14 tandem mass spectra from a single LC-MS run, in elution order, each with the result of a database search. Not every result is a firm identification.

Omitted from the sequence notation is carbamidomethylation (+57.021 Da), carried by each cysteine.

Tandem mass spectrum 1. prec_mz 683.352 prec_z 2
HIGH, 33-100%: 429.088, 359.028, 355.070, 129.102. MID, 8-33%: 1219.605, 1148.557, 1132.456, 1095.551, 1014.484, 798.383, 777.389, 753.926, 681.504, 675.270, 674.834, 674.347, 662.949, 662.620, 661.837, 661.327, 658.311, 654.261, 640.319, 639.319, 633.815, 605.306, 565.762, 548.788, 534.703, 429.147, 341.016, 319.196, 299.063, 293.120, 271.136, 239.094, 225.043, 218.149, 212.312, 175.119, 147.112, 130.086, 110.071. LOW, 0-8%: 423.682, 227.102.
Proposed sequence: VGNPTVEGATVTAK with a sodium ion in place of a proton (+21.982 Da); the site is not settled
Confidence in the match: 0.90
Competing matches: none close
Protein match: Large ribosomal subunit protein bL21 (rplU, A0ABN3ZBU0)
Location: 48-61
Taxon: Bacillus atrophaeus
Neutral mass: 1364.689 Da
Annotation:
- a2, 129.102
- y1-NH3, 130.086
- y1, 147.112
- y2, 218.149
- b3, 271.136
- y3, 319.196
- y12(2+), 605.306
- y13(2+), 633.815
- prec-H2O(2+), 674.347
- prec-NH3(2+), 674.834
- y8, 798.383
- y11, 1095.551
- b12, 1148.557
- b13, 1219.605

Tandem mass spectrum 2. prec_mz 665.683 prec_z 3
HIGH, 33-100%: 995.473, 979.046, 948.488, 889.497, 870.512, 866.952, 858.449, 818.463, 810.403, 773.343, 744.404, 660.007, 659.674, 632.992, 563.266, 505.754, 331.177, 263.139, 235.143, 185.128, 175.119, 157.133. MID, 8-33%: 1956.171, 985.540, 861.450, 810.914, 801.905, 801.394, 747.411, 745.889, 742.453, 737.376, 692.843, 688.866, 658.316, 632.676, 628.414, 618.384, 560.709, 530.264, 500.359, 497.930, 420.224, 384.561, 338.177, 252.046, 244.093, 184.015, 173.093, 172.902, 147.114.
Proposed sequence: no reliable match
Neutral mass: 1994.027 Da

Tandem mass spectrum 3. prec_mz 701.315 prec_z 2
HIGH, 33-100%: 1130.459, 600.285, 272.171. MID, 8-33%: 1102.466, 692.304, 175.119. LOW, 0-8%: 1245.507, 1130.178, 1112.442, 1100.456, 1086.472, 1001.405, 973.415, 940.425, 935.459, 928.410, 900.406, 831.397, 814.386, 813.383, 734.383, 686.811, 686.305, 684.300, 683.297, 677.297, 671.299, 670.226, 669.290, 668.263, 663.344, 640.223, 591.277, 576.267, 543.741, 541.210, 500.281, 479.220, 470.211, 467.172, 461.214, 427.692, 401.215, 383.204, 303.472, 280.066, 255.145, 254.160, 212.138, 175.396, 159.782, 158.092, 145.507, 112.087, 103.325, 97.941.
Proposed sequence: SDIESNAYVEPR and a sodium ion in place of a proton (+21.982 Da), position not fixed by the fragments
Confidence in the match: 0.90
Competing matches: none close
Protein match: Spore peptidoglycan hydrolase (BATR1942_18690, A0ABN3ZFU9)
Location: 96-107
Taxon: Bacillus atrophaeus
Neutral mass: 1400.615 Da
Annotation:
- immonium R-NH3, 112.087
- y1-NH3, 158.092
- y1, 175.119
- y2-H2O, 254.160
- y2-NH3, 255.145
- y2, 272.171
- y3-H2O, 383.204
- y3, 401.215
- b4, 467.172
- y4, 500.281
- y9(2+), 543.741
- y10-H2O(2+), 591.277
- y10(2+), 600.285
- y5, 663.344
- prec-H2O(2+), 692.304
- y6, 734.383
- y7-NH3, 831.397
- y8, 935.459
- a9, 973.415
- b9, 1001.405
- y9, 1086.472
- a10, 1102.466
- b10-H2O, 1112.442
- b10, 1130.459

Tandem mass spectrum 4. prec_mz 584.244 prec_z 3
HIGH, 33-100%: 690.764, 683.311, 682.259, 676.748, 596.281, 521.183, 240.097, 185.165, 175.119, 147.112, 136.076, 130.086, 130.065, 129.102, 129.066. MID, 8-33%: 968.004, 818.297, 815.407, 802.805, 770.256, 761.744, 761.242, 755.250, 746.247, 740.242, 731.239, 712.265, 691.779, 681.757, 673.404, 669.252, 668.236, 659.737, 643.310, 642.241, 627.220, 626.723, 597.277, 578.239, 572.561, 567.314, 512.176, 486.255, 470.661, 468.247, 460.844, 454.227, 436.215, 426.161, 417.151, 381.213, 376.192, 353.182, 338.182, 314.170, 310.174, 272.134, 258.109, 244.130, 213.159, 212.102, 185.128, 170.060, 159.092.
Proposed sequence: EQLPTEDEQFDAYK with a calcium ion in place of two protons (+37.947 Da); the site is not settled
Confidence in the match: 0.90
Competing matches: none close
Protein match: Phosphoenolpyruvate-protein phosphotransferase (BATR1942_04720, A0ABM5LVL8)
Location: 305-318
Taxon: Bacillus atrophaeus
Neutral mass: 1749.710 Da
Annotation:
- y1-H2O, 129.102
- y1-NH3, 130.086
- immonium Y, 136.076
- y1, 147.112
- b2-H2O, 240.097
- b2, 258.109
- y2, 310.174
- b3-H2O, 353.182
- y3, 381.213
- y11(3+), 460.844
- b4, 468.247
- prec-H2O(3+), 578.239
- y10(2+), 642.241
- y5, 643.310
- y11-H2O(2+), 681.757
- y11-NH3(2+), 682.259
- y11(2+), 690.764

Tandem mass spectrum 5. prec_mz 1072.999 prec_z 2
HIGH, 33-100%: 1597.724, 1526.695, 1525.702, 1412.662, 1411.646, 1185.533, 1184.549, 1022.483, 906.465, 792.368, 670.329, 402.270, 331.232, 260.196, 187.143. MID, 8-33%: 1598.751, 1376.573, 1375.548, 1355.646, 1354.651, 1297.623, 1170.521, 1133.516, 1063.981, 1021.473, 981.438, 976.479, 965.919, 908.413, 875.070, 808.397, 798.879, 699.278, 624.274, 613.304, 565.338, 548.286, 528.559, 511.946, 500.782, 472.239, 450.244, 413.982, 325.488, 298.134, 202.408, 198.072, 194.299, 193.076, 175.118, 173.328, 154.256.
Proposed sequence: TLDSMAN[+0.9840]GGIYDHVGYGFAR
Confidence in the match: 0.80
Competing matches: TLDSMANGGIYDHVGYGFAR with an M+1 precursor (0.10)
The 1 Da shift has two readings: isotope or deamidation.
Protein match: Spermatogenesis-associated protein 20-like TRX domain-containing protein (BATR1942_18470, A0ABM5M3A2)
Location: 236-255
Taxon: Bacillus atrophaeus
Neutral mass: 2143.983 Da
Annotation (top candidate):
- y1, 175.118
- a2, 187.143
- y4, 450.244
- y5, 613.304
- y6, 670.329
- y8, 906.465
- y17(2+), 908.413
- y18(2+), 965.919
- y9, 1021.473
- prec-H2O(2+), 1063.981
- y10, 1184.549
- y11, 1297.623
- y12, 1354.651
- y12 iso1, 1355.646
- b13, 1376.573
- y14, 1526.695
- y15, 1597.724

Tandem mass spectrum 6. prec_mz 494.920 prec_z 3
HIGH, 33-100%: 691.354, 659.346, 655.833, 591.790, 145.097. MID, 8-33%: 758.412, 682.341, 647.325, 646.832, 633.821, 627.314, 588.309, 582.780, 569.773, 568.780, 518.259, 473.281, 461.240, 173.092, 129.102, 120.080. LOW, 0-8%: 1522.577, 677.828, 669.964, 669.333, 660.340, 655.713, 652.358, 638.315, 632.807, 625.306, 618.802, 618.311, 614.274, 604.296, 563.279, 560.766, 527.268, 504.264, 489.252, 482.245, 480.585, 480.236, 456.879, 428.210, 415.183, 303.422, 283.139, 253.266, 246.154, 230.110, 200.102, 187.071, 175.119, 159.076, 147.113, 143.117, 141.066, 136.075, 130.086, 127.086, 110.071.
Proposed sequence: unidentified
Neutral mass: 1481.738 Da

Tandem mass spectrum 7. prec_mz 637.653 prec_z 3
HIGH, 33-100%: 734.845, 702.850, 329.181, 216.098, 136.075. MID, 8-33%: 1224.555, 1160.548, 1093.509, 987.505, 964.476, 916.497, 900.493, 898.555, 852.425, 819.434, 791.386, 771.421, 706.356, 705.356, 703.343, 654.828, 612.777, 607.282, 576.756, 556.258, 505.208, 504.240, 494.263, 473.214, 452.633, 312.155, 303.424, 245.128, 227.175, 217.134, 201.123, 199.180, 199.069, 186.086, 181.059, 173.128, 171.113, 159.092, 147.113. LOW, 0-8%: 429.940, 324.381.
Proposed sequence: SQLIPFMEELM[+15.9949]NKGEK with an M+1 precursor
Confidence in the match: 0.60
Competing matches: SQLIPFM[+15.9949]EELMNKGEK with an M+1 precursor (0.30)
Too few site-determining ions to place the modification firmly.
Protein match: UTP--glucose-1-phosphate uridylyltransferase (BATR1942_15735, A0ABM5M1Q4)
Location: 277-292
Taxon: Bacillus atrophaeus
Neutral mass: 1909.937 Da (M+1 peak)
Annotation (top candidate):
- y1, 147.113
- b2-NH3, 199.069
- b2, 216.098
- b3-NH3, 312.155
- b3, 329.181
- internal-PFME, 505.208
- y10(2+), 612.777
- y12(2+), 734.845
- y13(2+), 791.386
- y8, 964.476
- y9, 1093.509
- y10, 1224.555

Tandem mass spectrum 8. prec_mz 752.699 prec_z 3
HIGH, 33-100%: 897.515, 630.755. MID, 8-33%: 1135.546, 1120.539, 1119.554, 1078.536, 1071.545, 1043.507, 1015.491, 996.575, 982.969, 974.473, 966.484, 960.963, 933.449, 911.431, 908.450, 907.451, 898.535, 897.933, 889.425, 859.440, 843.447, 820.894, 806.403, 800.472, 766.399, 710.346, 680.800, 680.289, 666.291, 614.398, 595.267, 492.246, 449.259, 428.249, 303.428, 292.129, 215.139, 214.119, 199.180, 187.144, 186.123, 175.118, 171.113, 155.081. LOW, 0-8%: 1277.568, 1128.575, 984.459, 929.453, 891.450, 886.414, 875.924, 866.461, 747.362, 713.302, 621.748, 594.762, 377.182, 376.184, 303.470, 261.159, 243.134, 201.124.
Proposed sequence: GAYVAAGSTVTEDVPGEALAIAR + a calcium ion in place of two protons (+37.947 Da) (site open)
Confidence in the match: 0.40
Competing matches: none close
Neutral mass: 2255.075 Da
Annotation:
- y1, 175.118
- b3, 292.129
- y9(2+), 449.259
- y6, 614.398
- y8, 800.472
- b10-H2O, 859.440
- y18-NH3(2+), 889.425
- y9, 897.515
- y18(2+), 897.933
- y19(2+), 933.449
- y20-NH3(2+), 974.473
- y20(2+), 982.969
- y10, 996.575

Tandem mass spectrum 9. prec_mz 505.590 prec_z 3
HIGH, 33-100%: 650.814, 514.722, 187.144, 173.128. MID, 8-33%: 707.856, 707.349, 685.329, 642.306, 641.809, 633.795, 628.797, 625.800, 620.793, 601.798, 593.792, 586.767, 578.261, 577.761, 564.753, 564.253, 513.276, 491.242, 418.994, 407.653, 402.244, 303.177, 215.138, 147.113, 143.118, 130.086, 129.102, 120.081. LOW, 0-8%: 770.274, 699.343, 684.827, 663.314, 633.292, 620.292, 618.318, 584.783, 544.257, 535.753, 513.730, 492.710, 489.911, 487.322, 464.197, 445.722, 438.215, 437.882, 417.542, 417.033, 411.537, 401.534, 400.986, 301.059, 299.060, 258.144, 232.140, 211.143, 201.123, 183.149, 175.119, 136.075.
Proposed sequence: TLNVGAAFTDVLQK with a calcium ion in place of two protons (+37.947 Da); the site is not settled
Confidence in the match: 0.40
Competing matches: none close
Neutral mass: 1513.748 Da
Annotation:
- immonium F, 120.081
- y1-H2O, 129.102
- y1-NH3, 130.086
- y1, 147.113
- a2, 187.144
- b2, 215.138
- y2-NH3, 258.144
- y4, 487.322
- y10(2+), 544.257
- y11-H2O(2+), 584.783
- y11(2+), 593.792
- y12-H2O(2+), 641.809
- y12(2+), 650.814
- y13(2+), 707.349
- y13(2+) iso1, 707.856

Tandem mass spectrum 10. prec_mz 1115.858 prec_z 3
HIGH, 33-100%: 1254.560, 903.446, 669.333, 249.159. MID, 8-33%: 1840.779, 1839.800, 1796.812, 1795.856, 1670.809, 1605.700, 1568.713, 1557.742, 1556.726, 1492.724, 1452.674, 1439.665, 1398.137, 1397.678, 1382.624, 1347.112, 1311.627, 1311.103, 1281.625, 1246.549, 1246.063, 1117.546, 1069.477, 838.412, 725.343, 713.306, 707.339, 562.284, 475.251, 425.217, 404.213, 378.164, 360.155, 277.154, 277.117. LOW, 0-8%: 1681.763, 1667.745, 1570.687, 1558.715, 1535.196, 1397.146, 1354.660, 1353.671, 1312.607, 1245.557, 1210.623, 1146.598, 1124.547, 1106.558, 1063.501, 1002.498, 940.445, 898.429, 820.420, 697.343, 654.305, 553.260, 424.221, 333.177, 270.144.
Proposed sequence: YIFETALPGSLENDQVEGPN[-17.0265]GEVPHPFSYR
Confidence in the match: 0.35
Competing matches: none close
Neutral mass: 3344.552 Da
Annotation:
- a2, 249.159
- internal-FE, 277.117
- b2, 277.154
- internal-FET-H2O, 360.155
- internal-FET, 378.164
- b3, 424.221
- y3, 425.217
- b4, 553.260
- b5, 654.305
- y5, 669.333
- b6-H2O, 707.339
- b6, 725.343
- b7-H2O, 820.420
- b7, 838.412
- y16(2+), 898.429
- y7, 903.446
- y8, 1002.498
- y23-H2O(2+), 1245.557
- y23-NH3(2+), 1246.063
- y23(2+), 1254.560
- y24(2+), 1311.103
- y12, 1382.624
- y26(2+), 1397.146
- y13, 1439.665
- b27-NH3(2+), 1452.674
- y28(2+), 1535.196
- y14, 1568.713
- y15, 1667.745
- y16, 1795.856

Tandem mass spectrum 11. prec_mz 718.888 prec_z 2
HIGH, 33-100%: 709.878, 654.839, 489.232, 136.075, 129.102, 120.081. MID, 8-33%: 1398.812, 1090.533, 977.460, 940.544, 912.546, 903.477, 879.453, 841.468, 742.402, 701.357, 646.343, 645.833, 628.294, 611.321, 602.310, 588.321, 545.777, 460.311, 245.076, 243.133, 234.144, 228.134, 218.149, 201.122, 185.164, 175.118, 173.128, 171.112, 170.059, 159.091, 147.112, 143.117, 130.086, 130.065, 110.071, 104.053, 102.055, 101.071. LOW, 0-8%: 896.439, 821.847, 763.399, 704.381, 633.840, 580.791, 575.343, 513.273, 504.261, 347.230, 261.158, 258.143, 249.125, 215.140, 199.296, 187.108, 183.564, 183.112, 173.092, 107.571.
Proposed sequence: AVLELAGVADILSK, carrying a calcium ion in place of two protons (+37.947 Da) at an undetermined site
Confidence in the match: 0.40
Competing matches: none close
Neutral mass: 1435.761 Da
Annotation:
- y1-H2O, 129.102
- y1-NH3, 130.086
- a2, 143.117
- y1, 147.112
- b2, 171.112
- internal-AGV, 228.134
- y2, 234.144
- y3, 347.230
- y4, 460.311
- y5, 575.343
- y12(2+), 633.840
- prec-H2O(2+), 709.878
- b10, 977.460
- b11, 1090.533

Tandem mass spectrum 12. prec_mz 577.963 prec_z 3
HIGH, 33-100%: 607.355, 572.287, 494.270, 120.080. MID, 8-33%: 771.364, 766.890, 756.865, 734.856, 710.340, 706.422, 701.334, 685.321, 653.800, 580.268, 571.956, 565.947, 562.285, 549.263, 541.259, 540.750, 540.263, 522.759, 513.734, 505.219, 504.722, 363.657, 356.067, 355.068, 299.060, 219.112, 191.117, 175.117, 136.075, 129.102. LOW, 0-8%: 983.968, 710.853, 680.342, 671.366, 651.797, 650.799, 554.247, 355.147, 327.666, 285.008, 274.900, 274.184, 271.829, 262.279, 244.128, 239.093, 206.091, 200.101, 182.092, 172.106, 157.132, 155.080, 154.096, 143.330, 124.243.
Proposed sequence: QAILFDVSNVLGVYR, carrying a calcium ion in place of two protons (+37.947 Da) at an undetermined site
Confidence in the match: 0.90
Competing matches: none close
Protein match: YIEGIA domain-containing protein (BATR1942_09300, A0ABN3ZDC6)
Location: 220-234
Taxon: Bacillus atrophaeus
Neutral mass: 1730.867 Da
Annotation:
- immonium F, 120.080
- immonium Y, 136.075
- a2, 172.106
- y1, 175.117
- b2-H2O, 182.092
- b2, 200.101
- y4, 494.270
- prec-H2O(3+), 571.956
- prec-NH3(3+), 572.287
- y10(2+), 580.268
- y5, 607.355
- y11(2+), 653.800
- y12-H2O(2+), 701.334
- y6, 706.422
- y12(2+), 710.340
- y13(2+), 766.890

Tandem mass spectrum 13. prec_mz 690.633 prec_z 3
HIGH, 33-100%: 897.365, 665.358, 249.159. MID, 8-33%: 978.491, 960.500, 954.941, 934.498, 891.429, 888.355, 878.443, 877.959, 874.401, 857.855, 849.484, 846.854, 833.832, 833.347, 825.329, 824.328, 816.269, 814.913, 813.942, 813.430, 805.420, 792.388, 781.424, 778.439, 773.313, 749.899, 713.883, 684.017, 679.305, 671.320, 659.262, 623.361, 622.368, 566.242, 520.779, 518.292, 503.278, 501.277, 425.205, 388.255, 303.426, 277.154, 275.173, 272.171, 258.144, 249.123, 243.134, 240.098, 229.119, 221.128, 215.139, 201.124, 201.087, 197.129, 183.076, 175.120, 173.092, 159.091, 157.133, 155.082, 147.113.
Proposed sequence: YITFLDADDWLSCEGVK with a calcium ion in place of two protons (+37.947 Da); the site is not settled
Confidence in the match: 0.40
Competing matches: none close
Neutral mass: 2068.877 Da
Annotation:
- y1, 147.113
- immonium W, 159.091
- a2, 249.159
- b2, 277.154
- y11(2+), 659.262
- y6, 679.305
- y13(2+), 773.313
- y7, 792.388
- y14(2+), 846.854
- y15-H2O(2+), 888.355
- y15(2+), 897.365

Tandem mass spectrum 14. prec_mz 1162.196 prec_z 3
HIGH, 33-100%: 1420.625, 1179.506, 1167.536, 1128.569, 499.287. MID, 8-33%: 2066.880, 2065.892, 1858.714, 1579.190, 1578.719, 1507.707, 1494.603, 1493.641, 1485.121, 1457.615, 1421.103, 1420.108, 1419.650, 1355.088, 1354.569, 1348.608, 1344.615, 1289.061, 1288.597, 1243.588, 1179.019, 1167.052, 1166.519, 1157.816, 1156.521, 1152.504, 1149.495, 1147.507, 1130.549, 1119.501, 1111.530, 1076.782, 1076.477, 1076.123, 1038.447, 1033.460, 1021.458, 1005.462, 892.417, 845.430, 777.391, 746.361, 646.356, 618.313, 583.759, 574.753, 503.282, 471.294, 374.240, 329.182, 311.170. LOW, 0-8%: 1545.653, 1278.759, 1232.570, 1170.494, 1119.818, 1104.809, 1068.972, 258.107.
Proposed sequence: KAEGIFMDEMPVAPIYFYTDPWVQDENLK with a calcium ion in place of two protons (+37.947 Da); the site is not settled
Confidence in the match: 0.90
Competing matches: none close
Protein match: Oligopeptide ABC transporter (Binding lipoprotein) (BATR1942_03350, A0ABM5LUU7)
Location: 499-527
Taxon: Bacillus atrophaeus
Neutral mass: 3483.566 Da
Annotation:
- internal-AEG, 258.107
- b3-H2O, 311.170
- b3, 329.182
- y3, 374.240
- a5, 471.294
- b5, 499.287
- y4, 503.282
- y5, 618.313
- b6, 646.356
- y6, 746.361
- b7, 777.391
- y7, 845.430
- b8, 892.417
- b9, 1021.458
- y16(2+), 1033.460
- y17(2+), 1068.972
- y9-NH3, 1111.530
- y28(3+), 1119.501
- y9, 1128.569
- b10, 1152.504
- prec-NH3(3+), 1156.521
- y19(2+), 1167.052
- b20-NH3(2+), 1170.494
- b20(2+), 1179.019
- y20(2+), 1232.570
- y21-NH3(2+), 1288.597
- b12, 1348.608
- b13, 1419.650
- y23(2+), 1420.108
- y24-NH3(2+), 1485.121
- y24(2+), 1493.641
- y12, 1545.653
- y26(2+), 1578.719
- y16, 2065.892
- y16 iso1, 2066.880

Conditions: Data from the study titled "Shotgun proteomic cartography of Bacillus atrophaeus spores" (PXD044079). organism=Bacillus atrophaeus ATCC 9372. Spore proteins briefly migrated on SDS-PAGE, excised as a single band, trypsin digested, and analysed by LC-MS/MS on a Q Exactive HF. Sample details: strain: ATCC 9372; material: spores; extract: SDS-PAGE single band, trypsin digest. The sample was digested using trypsin. Acquired on Q Exactive HF.